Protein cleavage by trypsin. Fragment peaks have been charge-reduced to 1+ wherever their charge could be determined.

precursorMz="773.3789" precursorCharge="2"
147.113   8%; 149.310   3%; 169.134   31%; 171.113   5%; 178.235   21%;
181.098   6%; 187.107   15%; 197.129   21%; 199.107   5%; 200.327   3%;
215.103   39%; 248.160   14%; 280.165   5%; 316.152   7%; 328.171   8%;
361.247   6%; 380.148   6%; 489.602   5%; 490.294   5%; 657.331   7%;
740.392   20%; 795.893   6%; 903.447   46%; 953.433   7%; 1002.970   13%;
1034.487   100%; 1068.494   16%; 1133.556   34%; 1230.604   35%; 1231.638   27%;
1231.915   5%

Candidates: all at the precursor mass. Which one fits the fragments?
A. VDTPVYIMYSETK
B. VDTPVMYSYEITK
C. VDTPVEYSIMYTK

B fits best. Matched b and y ion counts: 7 for A, 11 for B and 7 for C.

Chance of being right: 99%
What each peak is:
y8: 1034.487
y7: 903.447
b2: 215.103
y10: 1230.604
y9: 1133.556
internal PV-CO: 169.134
internal PV: 197.129
y6: 740.392
a2: 187.107
y2: 248.160
y1: 147.113
internal PVM: 328.171
y11-H2O++: 657.331
b3: 316.152
internal TP-H2O: 181.098
internal SYE: 380.148
y3: 361.247
y4: 490.294
internal TP: 199.107
internal TP-CO: 171.113